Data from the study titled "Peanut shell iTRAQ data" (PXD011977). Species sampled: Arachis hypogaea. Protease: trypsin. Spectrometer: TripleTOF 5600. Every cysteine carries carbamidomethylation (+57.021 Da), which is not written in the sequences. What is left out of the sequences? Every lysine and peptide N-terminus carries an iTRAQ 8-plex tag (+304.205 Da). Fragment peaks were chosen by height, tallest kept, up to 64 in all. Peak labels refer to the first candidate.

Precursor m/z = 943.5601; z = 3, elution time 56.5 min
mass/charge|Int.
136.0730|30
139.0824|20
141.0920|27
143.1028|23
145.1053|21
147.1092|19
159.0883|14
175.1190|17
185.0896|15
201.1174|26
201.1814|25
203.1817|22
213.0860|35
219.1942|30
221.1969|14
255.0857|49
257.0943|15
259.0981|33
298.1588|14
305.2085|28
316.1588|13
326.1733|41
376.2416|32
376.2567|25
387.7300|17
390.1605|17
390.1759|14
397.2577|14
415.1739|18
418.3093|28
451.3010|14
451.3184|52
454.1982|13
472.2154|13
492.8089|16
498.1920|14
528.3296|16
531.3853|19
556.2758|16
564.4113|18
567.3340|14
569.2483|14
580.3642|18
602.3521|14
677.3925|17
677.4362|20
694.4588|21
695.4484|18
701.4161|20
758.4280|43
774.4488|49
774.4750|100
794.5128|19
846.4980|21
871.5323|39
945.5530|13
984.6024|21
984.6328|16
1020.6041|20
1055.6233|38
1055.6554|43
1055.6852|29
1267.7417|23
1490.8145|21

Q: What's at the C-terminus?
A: Residue: lysine (K).

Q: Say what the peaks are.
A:
136.0730	imm. Y
326.1733	int PEV
376.2567	b1
387.7300	y4^2+
451.3184	y1
580.3642	y2
602.3521	b3
701.4161	b4
758.4280	b5
774.4750	y4
871.5323	b6
984.6024	b7
1055.6233	y17-H2O^2+
1055.6554	b8
1267.7417	b10

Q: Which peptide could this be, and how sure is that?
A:
#1 APEVGLLAPDLVAYLDIPPEK (confidence 99%)

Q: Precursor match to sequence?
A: Expected m/z 943.5472; deviation +13.7 ppm.